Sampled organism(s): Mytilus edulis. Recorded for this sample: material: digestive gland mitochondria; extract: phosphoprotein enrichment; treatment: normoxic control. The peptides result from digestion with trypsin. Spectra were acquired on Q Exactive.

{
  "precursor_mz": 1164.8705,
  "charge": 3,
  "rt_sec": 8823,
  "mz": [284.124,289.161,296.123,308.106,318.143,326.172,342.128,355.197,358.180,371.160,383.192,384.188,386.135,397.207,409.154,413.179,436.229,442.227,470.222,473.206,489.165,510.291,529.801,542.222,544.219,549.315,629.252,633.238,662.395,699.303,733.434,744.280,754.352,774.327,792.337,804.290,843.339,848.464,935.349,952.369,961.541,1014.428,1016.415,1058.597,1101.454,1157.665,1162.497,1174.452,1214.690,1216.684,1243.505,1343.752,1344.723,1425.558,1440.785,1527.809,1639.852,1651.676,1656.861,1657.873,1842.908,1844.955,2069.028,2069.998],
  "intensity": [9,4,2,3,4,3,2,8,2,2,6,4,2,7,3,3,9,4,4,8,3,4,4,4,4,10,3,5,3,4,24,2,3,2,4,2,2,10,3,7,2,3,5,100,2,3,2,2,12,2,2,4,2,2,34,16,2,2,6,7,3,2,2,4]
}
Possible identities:
- FC[+57.0215]TPASQC[+57.0215]PIM[+15.9949]DPEWESPEGVPIDAIIFGGR [very high]
Modified residues: carbamidomethylation on C2, carbamidomethylation on C8 and oxidation on M11
Formula: C154H230N38O49S3
Bonds covered: 20 of 30
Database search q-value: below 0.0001
Protein: phosphoenolpyruvate carboxykinase (GTP) (MEDL_62346, A0A8S3VAP4)
Location: 441-471
Taxon: Mytilus edulis
Assignments: 289.161 -> y3 | 436.229 -> y4 | 549.315 -> y5 | 662.395 -> y6 | 733.434 -> y7 | 848.464 -> y8 | 961.541 -> y9 | 1058.597 -> y10 | 529.801 -> y10^2 | 1157.665 -> y11 | 1214.690 -> y12 | 1440.785 -> y14 | 1527.809 -> y15 | 1656.861 -> y16 | 1842.908 -> y17 | 2069.028 -> y19 | 308.106 -> b2 | 409.154 -> b3 | 792.337 -> b7 | 952.369 -> b8 | 1162.497 -> b10 | 1639.852 -> y16-NH3 | 774.327 -> b7-H2O | 935.349 -> b8-NH3 | 284.124 -> internal-PEG | 326.172 -> internal-PID | 342.128 -> internal-DPE | 358.180 -> internal-PIM[+15.9949] | 383.192 -> internal-PEGV | 384.188 -> internal-PASQ | 397.207 -> internal-PIDA | 413.179 -> internal-PEW | 473.206 -> internal-PIM[+15.9949]D | 489.165 -> internal-M[+15.9949]DPE | 510.291 -> internal-PIDAI | 542.222 -> internal-PEWE | 544.219 -> internal-PASQC[+57.0215] | 629.252 -> internal-PEWES | 699.303 -> internal-PIM[+15.9949]DPE | 1657.873 -> y16+i